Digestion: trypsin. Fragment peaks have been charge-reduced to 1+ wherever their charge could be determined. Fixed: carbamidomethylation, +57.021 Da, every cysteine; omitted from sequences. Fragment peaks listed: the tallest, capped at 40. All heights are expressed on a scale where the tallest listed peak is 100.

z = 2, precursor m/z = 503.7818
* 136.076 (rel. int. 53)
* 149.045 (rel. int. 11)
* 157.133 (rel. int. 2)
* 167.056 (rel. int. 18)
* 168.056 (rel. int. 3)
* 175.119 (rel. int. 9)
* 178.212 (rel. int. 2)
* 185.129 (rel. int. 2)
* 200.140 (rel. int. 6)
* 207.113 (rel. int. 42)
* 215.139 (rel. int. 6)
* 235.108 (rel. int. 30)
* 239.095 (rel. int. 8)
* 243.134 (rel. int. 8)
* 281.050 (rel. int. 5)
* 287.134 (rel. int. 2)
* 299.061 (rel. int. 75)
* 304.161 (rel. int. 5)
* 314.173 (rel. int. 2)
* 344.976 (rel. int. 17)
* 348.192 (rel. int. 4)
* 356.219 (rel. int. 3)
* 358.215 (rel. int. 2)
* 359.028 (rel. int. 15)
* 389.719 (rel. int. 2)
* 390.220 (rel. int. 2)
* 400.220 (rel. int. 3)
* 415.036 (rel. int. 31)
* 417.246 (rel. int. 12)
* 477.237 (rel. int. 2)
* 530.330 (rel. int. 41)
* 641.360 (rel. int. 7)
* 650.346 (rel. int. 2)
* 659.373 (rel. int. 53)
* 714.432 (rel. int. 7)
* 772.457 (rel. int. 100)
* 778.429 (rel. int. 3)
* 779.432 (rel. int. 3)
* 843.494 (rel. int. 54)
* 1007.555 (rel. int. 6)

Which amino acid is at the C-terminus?
Arginine [R].

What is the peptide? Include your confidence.
YALELLER
Match probability: 0.99

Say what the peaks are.
136.08 = Y immonium, 157.13 = int. AL-CO, 175.12 = y(1), 185.13 = int. AL, 207.11 = a(2), 215.14 = int. LE-CO, 235.11 = b(2), 243.13 = int. LE, 287.13 = y(2)-NH3, 304.16 = y(2), 314.17 = int. ALE, 348.19 = b(3), 356.22 = int. LEL, 400.22 = y(3)-NH3, 417.25 = y(3), 477.24 = b(4), 530.33 = y(4), 641.36 = y(5)-H2O, 659.37 = y(5), 772.46 = y(6), 843.49 = y(7)

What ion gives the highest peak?
It is y(6) at m/z 772.457: the last 6 residues (LELLER), charge 1+.

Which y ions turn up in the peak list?
y1, y2, y3, y4, y5, y6 and y7.

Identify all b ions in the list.
b2, b3 and b4.